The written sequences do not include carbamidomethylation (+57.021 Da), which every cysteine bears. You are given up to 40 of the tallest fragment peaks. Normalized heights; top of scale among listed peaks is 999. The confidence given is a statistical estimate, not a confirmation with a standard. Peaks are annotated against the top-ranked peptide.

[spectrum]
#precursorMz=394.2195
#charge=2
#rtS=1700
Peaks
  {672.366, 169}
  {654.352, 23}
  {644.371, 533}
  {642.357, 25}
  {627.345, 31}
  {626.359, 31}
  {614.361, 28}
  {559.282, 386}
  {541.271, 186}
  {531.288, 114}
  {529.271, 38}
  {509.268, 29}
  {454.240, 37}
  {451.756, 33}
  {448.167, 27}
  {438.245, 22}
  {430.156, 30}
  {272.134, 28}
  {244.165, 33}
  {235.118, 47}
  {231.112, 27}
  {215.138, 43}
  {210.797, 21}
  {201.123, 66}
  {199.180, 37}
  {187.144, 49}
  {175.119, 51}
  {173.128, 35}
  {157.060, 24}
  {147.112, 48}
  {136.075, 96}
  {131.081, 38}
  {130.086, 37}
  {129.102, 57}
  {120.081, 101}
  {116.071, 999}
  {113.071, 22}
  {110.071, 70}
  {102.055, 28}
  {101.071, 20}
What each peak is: y1 (116.071), internal-LS-CO (173.128), internal-LS (201.123), b2 (272.134), b4-H2O (454.240), a5 (531.288), b5-H2O (541.271), b5 (559.282), a6 (644.371), b6-H2O (654.352), b6 (672.366)
Possible sequences:
  RDLSSLP [strong, 90%]
Modifications: none | Chemical formula: C33H58N10O12 | Theoretical neutral mass: 786.4236 Da | Mass error: +1.1 ppm | Bonds covered: 3 of 6 | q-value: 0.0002 | Residues the ladder does not order: R1-D2, L3-S5

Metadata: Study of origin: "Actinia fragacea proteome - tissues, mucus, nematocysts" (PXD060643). Origin (species): Actinia fragacea. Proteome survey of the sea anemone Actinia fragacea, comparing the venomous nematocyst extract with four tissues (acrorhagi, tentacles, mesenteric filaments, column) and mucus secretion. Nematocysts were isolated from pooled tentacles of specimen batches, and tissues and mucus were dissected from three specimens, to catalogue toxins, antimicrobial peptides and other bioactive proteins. Proteins were subjected to digestion with trypsin. Mass spectrometer: Q Exactive HF.